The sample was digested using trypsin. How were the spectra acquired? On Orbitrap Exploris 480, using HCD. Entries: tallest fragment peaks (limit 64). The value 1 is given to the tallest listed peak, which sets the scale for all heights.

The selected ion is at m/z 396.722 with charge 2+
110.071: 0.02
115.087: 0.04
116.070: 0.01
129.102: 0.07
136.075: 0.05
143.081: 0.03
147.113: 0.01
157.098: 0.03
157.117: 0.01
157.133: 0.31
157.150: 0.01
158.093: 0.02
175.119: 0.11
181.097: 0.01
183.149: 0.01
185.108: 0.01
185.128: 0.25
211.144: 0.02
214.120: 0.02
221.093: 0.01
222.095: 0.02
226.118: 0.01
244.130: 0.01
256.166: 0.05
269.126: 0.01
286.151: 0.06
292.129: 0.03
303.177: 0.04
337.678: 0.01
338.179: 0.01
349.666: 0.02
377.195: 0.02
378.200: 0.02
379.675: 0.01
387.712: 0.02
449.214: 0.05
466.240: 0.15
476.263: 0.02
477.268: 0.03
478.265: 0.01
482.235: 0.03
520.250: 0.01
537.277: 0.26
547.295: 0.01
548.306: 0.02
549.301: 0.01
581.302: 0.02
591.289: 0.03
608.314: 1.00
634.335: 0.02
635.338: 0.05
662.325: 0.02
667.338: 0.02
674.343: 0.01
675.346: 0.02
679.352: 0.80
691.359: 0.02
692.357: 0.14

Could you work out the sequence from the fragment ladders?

Precursor (2+) at m/z 396.722: neutral mass 791.429 Da.

The y ions, taken from the C-terminus, build up from water plus a proton (19.018):
y1 175.119: +156.101 = R
y2 303.177: +128.058 = Q
y3 466.240: +163.063 = Y
y4 537.277: +71.037 = A
y5 608.314: +71.037 = A
y6 679.352: +71.038 = A
How far from the last y ion to MH+? 113.08 = L/I

For the b series, read from the N-terminus and start from a proton (1.007):
b2 185.128: +184.121 = possibly A + L/I (order not shown)
b3 256.166: +71.038 = A

Peptide: IAAAYQR | calculated mass: 791.429 Da. The masses do not tell L from I, so that choice is not read from the ladders.

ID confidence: very high
Annotation:
mz,ion
115.087,AA-CO internal
136.075,imm. Y
143.081,AA internal
157.133,a2
158.093,y1-NH3
175.119,y1
185.128,b2
214.120,AAA internal
256.166,b3
286.151,y2-NH3
292.129,YQ internal
303.177,y2
449.214,y3-NH3
466.240,y3
520.250,y4-NH3
537.277,y4
591.289,y5-NH3
608.314,y5
662.325,y6-NH3
679.352,y6
Apparently also in the isolation window: VGSAVMAR, charge 2, m/z 395.72; its peaks: b2 157.098, b3 244.130, y3 377.195, y4 476.263, y6 634.335, y7 691.359